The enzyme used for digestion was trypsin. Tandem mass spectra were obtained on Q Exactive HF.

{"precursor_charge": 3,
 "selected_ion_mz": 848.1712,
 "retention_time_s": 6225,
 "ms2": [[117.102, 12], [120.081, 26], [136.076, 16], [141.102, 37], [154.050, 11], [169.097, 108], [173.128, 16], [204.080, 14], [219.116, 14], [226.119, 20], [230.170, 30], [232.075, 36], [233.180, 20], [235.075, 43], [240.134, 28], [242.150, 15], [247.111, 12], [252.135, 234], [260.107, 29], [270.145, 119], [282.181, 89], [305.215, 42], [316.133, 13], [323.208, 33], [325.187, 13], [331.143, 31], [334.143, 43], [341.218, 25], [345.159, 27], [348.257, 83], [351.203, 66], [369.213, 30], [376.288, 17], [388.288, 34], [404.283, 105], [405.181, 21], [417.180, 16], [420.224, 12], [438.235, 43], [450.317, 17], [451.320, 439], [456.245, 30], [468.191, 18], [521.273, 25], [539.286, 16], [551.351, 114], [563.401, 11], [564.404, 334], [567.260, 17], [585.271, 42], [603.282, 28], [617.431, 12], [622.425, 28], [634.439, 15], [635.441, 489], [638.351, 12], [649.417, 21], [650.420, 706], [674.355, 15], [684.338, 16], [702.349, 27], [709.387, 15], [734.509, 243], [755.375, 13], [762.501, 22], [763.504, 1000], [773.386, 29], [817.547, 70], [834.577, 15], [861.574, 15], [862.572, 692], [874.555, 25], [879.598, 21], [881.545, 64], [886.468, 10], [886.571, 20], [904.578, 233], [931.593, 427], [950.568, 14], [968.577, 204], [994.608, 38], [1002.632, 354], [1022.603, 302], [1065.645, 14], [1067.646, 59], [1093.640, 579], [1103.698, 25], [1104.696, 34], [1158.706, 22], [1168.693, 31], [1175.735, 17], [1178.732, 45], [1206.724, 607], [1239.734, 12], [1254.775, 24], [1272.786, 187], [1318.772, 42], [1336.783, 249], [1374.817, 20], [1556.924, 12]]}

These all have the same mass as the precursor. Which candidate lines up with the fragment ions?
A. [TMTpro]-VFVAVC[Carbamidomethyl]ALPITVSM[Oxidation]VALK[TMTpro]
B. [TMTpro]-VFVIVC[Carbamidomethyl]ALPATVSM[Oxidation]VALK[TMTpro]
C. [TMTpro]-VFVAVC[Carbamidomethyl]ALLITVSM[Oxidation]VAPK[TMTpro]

Pick B, [TMTpro]-VFVIVC[Carbamidomethyl]ALPATVSM[Oxidation]VALK[TMTpro].

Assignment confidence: 99%
Marked peaks: imm. F (120.081); int PA-28 (141.102); int PA (169.097); int C[Carbamidomethyl]A-28 (204.080); int M[Oxidation]V-28 (219.116); int C[Carbamidomethyl]A (232.075); int SM[Oxidation] (235.075); int M[Oxidation]V (247.111); int PAT-18 (252.135); int VC[Carbamidomethyl] (260.107); int PAT (270.145); int ALP (282.181); whole tag (305.215); int VSM[Oxidation]-18 (316.133); int VC[Carbamidomethyl]A (331.143); int VSM[Oxidation] (334.143); int C[Carbamidomethyl]AL (345.159); int PATV (369.213); a1 (376.288); b1 (404.283); int SM[Oxidation]VA (405.181); y1 (451.320); int PATVS (456.245); b2 (551.351); y2 (564.404); int PATVSM[Oxidation] (603.282); y3-18 (617.431); a3 (622.425); y3 (635.441); b3 (650.420); y4 (734.509); b4 (763.504); y5-64 (817.547); a5 (834.577); b5 (862.572); y5 (881.545); y6-64 (904.578); y6-18 (950.568); y6 (968.577); a6 (994.608); b6 (1022.603); a7 (1065.645); y7 (1067.646); b7 (1093.640); y8-64 (1104.696); y8 (1168.693); y9-64 (1175.735); a8 (1178.732); b8 (1206.724); y9 (1239.734); y10-64 (1272.786); y10-18 (1318.772); y10 (1336.783); b10 (1374.817); b12-18 (1556.924)